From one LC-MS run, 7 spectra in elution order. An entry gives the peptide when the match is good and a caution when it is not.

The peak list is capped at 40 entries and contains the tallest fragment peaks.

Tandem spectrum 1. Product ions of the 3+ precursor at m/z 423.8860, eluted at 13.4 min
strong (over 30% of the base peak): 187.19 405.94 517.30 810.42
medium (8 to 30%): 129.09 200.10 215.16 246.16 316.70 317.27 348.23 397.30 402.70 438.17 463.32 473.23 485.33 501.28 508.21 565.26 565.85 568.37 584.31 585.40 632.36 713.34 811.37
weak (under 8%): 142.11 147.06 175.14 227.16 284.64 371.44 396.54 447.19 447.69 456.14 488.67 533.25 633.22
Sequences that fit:
- TLSGTPEVHSNK | firm
PTMs: none
Formula: C53H88N16O20
Bond coverage: 8 of 11
Protein's organism: Homo sapiens
Peaks accounted for: 129.09 y1-H2O, 147.06 y1, 187.19 a2, 215.16 b2, 348.23 y3, 405.94 y7++, 456.14 y8++, 485.33 y4, 584.31 y5, 713.34 y6, 810.42 y7, 811.37 y7 M+1

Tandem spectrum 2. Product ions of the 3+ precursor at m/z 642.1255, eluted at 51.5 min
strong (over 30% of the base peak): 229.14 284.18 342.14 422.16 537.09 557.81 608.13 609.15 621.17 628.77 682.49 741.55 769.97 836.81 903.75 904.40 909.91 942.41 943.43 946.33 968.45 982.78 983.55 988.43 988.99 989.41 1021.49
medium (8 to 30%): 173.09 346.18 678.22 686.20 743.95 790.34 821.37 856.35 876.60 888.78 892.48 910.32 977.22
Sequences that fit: not identified

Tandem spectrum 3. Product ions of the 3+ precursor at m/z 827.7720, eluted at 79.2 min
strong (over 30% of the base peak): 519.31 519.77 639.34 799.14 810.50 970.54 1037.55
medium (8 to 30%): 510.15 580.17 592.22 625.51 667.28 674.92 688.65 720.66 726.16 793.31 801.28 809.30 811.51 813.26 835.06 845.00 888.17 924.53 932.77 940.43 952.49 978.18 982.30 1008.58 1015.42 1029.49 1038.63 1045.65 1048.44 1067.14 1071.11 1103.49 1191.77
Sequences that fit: unidentified

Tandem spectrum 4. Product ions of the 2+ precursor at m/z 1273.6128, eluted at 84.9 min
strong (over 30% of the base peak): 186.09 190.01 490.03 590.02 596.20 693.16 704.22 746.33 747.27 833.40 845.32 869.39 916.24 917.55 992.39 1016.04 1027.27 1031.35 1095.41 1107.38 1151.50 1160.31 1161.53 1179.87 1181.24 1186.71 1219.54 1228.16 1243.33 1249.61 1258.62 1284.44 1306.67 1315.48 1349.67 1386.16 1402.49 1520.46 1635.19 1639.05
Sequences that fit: not identified

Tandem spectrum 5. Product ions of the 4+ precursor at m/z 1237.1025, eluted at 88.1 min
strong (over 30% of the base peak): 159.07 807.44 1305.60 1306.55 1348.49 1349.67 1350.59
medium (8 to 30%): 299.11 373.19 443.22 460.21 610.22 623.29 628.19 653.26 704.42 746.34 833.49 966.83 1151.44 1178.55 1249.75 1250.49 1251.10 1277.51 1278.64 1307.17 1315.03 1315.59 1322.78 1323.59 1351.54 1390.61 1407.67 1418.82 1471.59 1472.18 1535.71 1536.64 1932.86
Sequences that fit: not identified

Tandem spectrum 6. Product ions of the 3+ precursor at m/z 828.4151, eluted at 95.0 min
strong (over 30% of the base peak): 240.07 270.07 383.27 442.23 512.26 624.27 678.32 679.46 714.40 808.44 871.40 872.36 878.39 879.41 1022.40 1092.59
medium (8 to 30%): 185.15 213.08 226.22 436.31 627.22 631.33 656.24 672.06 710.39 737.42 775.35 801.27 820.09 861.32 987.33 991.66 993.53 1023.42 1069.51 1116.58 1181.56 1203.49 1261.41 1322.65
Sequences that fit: unidentified

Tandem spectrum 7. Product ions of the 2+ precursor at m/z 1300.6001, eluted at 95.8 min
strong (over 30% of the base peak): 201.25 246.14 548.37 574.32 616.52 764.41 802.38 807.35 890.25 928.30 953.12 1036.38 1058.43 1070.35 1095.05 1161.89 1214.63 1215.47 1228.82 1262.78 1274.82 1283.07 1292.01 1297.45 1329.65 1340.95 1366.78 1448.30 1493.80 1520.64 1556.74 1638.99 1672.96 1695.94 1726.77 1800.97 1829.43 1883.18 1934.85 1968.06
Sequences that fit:
- IYDDDFFQNLDGVANALDNVDAR | good
PTMs: none
Formula: C113H166N30O41
Bond coverage: 7 of 22
Protein's organism: Homo sapiens
Peaks accounted for: 246.14 y2, 574.32 y5, 802.38 y7, 1058.43 y10, 1214.63 y12, 1215.47 y12 M+1, 1329.65 y13, 1556.74 y15

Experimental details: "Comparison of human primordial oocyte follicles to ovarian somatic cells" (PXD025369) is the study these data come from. The sample analysed here came from Homo sapiens. Guanidine hydrochloride lysis, LysC/trypsin digestion, C18 desalting; label-free DDA on EASY-nLC 1200 with 50-cm C18 column coupled to Orbitrap Eclipse, HCD fragmentation with ion trap detection. Experimental condition: clinical group: ovarian surgery patients. Protein digestion was performed with trypsin. Mass spectrometer: Orbitrap Eclipse. Fragmentation method: HCD. Fragments were measured at unit resolution, so match them within 0.5 m/z.